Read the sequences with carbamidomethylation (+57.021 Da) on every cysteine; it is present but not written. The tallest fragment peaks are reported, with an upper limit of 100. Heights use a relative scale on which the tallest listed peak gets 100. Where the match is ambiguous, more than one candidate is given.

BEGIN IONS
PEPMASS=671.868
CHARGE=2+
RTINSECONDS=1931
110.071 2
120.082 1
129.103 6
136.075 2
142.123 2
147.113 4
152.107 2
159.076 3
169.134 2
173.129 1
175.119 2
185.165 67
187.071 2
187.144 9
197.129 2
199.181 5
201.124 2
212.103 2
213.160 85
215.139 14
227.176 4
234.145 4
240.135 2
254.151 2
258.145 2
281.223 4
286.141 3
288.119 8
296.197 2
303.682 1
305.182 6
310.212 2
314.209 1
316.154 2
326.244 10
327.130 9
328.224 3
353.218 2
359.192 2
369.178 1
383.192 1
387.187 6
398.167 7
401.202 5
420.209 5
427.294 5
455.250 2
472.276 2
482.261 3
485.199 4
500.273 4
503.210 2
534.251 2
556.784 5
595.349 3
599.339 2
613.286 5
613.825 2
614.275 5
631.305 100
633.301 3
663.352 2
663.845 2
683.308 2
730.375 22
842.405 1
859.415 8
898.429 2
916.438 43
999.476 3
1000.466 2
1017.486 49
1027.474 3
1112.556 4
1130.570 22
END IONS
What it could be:
- VLLTGEVPNDASK (0.99)
Modified residues: none
Molecular formula: C58H99N15O21
Calculated monoisotopic mass: 1341.7140 Da
Order taken from the database: V1-L2
Annotation: 129.103 (y1-H2O) | 147.113 (y1) | 159.076 (internal-TG) | 169.134 (internal-VP-CO) | 185.165 (a2) | 187.071 (internal-GE) | 187.144 (internal-LT-CO) | 197.129 (internal-VP) | 199.181 (internal-LL-CO) | 212.103 (internal-PN) | 213.160 (b2) | 215.139 (internal-LT) | 227.176 (internal-LL) | 234.145 (y2) | 286.141 (internal-GEV) | 288.119 (internal-TGE) | 305.182 (y3) | 310.212 (internal-LLT-H2O) | 316.154 (y6 2+) | 326.244 (b3) | 327.130 (internal-PND) | 328.224 (internal-LLT) | 383.192 (internal-GEVP) | 387.187 (internal-TGEV) | 398.167 (internal-PNDA) | 401.202 (internal-LTGE) | 420.209 (y4) | 427.294 (b4) | 485.199 (internal-PNDAS) | 534.251 (y5) | 556.784 (y11-H2O 2+) | 595.349 (b6-H2O) | 614.275 (y6-NH3) | 631.305 (y6) | 663.352 (prec-NH3 2+) | 730.375 (y7) | 859.415 (y8) | 898.429 (y9-H2O) | 916.438 (y9) | 999.476 (y10-H2O) | 1000.466 (y10-NH3) | 1017.486 (y10) | 1112.556 (y11-H2O) | 1130.570 (y11)

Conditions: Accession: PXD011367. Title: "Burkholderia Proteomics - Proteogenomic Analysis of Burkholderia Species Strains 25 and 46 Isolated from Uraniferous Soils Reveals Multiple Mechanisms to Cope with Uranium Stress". Sample species: Burkholderia sp. H5.7(2011). Sample conditions: strain: SRS-46; genome: SAMN08567954; material: cells; treatment: untreated (no uranium); dose: 0 µM uranium; time: 1 day; medium: 4 M medium with 0.04% yeast extract. Digestion of the proteins employed trypsin. Measurements were performed with Q Exactive as the instrument.